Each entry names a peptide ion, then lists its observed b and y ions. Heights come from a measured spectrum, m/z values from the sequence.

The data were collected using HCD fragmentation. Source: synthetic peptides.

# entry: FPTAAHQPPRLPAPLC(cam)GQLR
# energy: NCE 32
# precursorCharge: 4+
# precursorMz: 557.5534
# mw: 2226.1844
m/z,интенсивность,отнесение
175.119,100,y1
245.128,70,b2
288.203,40,y2
313.158,20,b6^2
317.160,60,y5^2
377.188,50,b7^2
416.262,30,y3
422.229,140,y7^2
462.254,80,b13^3
473.283,330,y4
488.250,30,b5
492.282,20,y13^3
494.605,10,b14^3
506.274,20,y9^2
552.291,40,b10^2
580.654,50,y15^3
604.333,30,y16^3
608.833,60,b11^2
625.309,120,b6
628.012,40,y17^3
633.314,779,y5
640.866,20,y11^2
661.695,220,y18^3
689.393,110,y12^2
692.878,909,b13^2
694.046,310,y19^3
737.919,999,y13^2
741.404,30,b14^2
746.398,170,y6
753.368,100,b7
797.946,70,b15^2
801.948,170,y14^2
843.451,100,y7
870.478,90,y15^2
905.997,50,y16^2
914.488,10,y8
941.515,50,y17^2
992.039,20,y18^2
1011.540,40,y9
1124.625,20,y10
1216.659,10,b11
$$$$

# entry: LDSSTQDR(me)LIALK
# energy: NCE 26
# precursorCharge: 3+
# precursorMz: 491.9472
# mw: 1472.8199
m/z,интенсивность,отнесение
147.113,40,y1
229.118,170,b2
260.197,30,y2
316.150,10,b3
331.234,30,y3
485.806,20,y8^2
536.330,70,y9^2
579.846,110,y10^2
623.362,999,y11^2
680.875,829,y12^2
727.519,10,y6
1030.516,10,b9
1214.638,20,b11
$$$$

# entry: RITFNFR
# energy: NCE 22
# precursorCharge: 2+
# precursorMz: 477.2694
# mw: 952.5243
m/z,интенсивность,отнесение
175.119,999,y1
270.192,140,b2
322.187,390,y2
518.309,260,b4
632.352,539,b5
684.346,380,y5
779.420,629,b6
797.430,779,y6
$$$$

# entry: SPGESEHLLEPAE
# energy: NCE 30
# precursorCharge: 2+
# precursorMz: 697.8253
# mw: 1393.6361
m/z,интенсивность,отнесение
148.060,100,y1
185.092,70,b2
219.098,200,y2
242.114,30,b3
316.150,999,y3
362.648,20,b7^2
371.156,50,b4
419.190,70,b8^2
445.193,60,y4
475.733,50,b9^2
540.254,150,b10^2
588.780,200,b11^2
624.299,40,b12^2
654.309,40,y12^2
724.290,100,b7
808.420,10,y7
837.374,170,b8
950.458,200,b9
1024.495,20,y9
1079.500,599,b10
1153.537,10,y10
1210.559,30,y11
1247.590,30,b12
$$$$

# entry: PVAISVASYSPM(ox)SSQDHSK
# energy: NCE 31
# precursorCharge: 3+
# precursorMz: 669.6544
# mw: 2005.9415
m/z,интенсивность,отнесение
147.113,120,y1
197.128,470,b2
234.145,130,y2
268.166,699,b3
351.164,30,y6^2
371.204,140,y3
381.250,180,b4
394.680,30,y7^2
468.198,40,y8^2
468.282,110,b5
486.231,90,y4
516.724,999,y9^2
560.240,220,y10^2
567.350,70,b6
614.289,60,y5
638.387,100,b7
641.772,40,y11^2
685.288,60,y12^2
701.321,130,y6
720.807,100,y13^2
725.419,70,b8
770.341,80,y14^2
788.353,330,y7
813.857,130,y15^2
905.917,100,y17^2
935.389,110,y8
955.452,20,y18^2
975.515,40,b10
1032.442,739,y9
1119.474,300,y10
1282.537,60,y11
1369.569,120,y12
1440.606,80,y13
$$$$

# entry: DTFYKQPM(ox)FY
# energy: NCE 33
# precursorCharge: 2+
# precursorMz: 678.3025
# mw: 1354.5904
m/z,интенсивность,отнесение
182.081,420,y1
217.082,400,b2
328.158,60,b5^2
329.150,689,y2
364.150,230,b3
440.714,40,b7^2
476.185,140,y3
514.231,50,b8^2
527.214,90,b4
573.238,999,y4
655.309,70,b5
701.296,90,y5
783.367,679,b6
829.391,350,y6
880.420,50,b7
992.455,370,y7
1027.455,180,b8
1139.523,80,y8
$$$$

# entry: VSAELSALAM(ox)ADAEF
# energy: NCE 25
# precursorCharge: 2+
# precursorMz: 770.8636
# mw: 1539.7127
m/z,интенсивность,отнесение
166.086,340,y1
187.108,50,b2
295.129,120,y2
366.166,50,y3
387.187,70,b4
500.271,160,b5
552.230,50,y5
587.304,50,b6
658.341,180,b7
699.265,120,y6
771.425,999,b8
842.462,130,b9
883.387,90,y8
989.497,120,b10
1041.456,40,y10
1060.534,70,b11
1175.561,110,b12
1246.598,130,b13
1375.641,40,b14
$$$$

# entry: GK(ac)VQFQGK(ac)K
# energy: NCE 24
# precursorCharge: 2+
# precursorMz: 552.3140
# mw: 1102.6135
m/z,интенсивность,отнесение
147.113,230,y1
228.134,999,b2
317.218,100,y2
327.203,390,b3
374.240,220,y3
438.751,100,y7^2
455.261,40,b4
502.298,140,y4
523.803,40,y8^2
602.330,80,b5
649.367,380,y5
730.388,30,b6
777.425,769,y6
876.494,949,y7
957.515,90,b8
$$$$